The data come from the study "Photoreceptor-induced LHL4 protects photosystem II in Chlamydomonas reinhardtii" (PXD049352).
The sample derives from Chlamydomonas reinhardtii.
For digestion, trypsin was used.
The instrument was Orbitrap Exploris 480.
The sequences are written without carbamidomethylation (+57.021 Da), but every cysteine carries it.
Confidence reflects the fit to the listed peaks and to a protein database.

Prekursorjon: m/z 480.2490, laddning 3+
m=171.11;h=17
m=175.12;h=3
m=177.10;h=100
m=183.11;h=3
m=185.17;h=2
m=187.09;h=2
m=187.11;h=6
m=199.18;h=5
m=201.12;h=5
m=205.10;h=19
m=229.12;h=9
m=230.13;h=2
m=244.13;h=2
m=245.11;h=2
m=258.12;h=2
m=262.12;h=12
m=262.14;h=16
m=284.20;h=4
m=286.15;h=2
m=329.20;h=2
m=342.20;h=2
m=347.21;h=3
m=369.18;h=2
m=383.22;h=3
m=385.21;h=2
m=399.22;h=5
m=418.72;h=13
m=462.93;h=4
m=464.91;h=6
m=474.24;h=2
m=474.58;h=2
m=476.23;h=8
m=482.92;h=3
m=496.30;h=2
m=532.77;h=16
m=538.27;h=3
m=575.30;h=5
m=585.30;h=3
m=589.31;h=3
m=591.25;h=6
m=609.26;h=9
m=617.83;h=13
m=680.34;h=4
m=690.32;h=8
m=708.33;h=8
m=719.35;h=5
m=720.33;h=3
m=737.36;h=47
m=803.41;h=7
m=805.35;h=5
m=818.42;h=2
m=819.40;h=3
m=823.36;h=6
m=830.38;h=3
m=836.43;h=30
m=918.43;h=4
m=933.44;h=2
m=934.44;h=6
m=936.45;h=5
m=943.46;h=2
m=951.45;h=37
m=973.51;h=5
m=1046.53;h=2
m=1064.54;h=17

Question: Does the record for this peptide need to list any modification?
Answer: No, none to report.

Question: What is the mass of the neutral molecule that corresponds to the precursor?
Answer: A neutral mass of 1437.725 Da follows from (m/z − 1.00728) × 3.

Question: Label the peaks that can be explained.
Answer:
- 171.11: internal GI
- 177.10: a2+
- 187.09: b2-H2O+
- 201.12: internal LD-CO
- 205.10: b2+
- 229.12: internal LD
- 244.13: y2-H2O+
- 245.11: y2-NH3+
- 262.12: b3+
- 262.14: y2+
- 284.20: internal GIL
- 342.20: internal ILD
- 369.18: y6++
- 385.21: internal LDVG
- 399.22: internal GILD
- 418.72: y7++
- 474.24: prec-H2O+++
- 474.58: prec-H2O+++ isotope
- 476.23: y8++
- 532.77: y9++
- 585.30: b6-H2O+
- 617.83: y11++
- 680.34: y5+
- 719.35: y6-H2O+
- 720.33: y6-NH3+
- 737.36: y6+
- 818.42: y7-H2O+
- 819.40: y7-NH3+
- 836.43: y7+
- 933.44: y8-H2O+
- 934.44: y8-NH3+
- 951.45: y8+
- 1046.53: y9-H2O+
- 1064.54: y9+

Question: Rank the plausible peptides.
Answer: {"GFGILDVGFRDDK": "very high"}

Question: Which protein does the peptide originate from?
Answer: Photosystem II stability/assembly factor (CHLRE_06g273700v5, A0A2K3DNI1), residues 329 to 341.

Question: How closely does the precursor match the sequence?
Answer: Expected m/z 480.2490; deviation 0.0 ppm.

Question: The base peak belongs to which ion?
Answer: The signal at m/z 177.10 corresponds to a2+, namely the first 2 residues (GF), charge 1+, minus CO.